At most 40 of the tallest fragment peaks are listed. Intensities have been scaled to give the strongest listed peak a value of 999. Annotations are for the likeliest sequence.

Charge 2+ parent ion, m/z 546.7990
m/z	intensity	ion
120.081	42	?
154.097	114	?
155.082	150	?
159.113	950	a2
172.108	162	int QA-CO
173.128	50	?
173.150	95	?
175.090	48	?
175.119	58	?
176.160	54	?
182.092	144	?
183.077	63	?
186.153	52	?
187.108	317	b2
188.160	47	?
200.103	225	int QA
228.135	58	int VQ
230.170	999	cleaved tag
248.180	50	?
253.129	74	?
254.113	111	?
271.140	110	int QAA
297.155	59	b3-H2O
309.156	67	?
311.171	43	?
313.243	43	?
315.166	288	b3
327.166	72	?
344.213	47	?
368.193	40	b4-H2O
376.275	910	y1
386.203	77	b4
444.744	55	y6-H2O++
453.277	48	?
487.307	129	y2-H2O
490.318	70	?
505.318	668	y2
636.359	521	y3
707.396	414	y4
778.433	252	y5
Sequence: SVQAAMEK[TMT6plex]
Reliability: 99%
Mods: a TMT 6/10/11-plex tag on K8 | Chemical formula: C43[13C]4H82N11[15N]O15S | Monoisotopic mass: 1091.5848 Da | Precursor error: -1.2 ppm | Matched intensity: 80% | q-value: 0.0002 | Protein: Delta(3,5)-Delta(2,4)-dienoyl-CoA isomerase, mitochondrial (Ech1, O35459) | Organism: Mus musculus | Neutral mass: 1091.583 Da

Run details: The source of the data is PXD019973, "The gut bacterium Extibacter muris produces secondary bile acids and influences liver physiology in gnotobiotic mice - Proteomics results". The sample under study is from Mus musculus. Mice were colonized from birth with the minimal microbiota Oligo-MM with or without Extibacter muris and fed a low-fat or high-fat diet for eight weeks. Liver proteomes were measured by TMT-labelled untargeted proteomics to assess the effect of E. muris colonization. Conditions of this sample: material: liver. For digestion, trypsin was used. Source instrument: Q Exactive HF.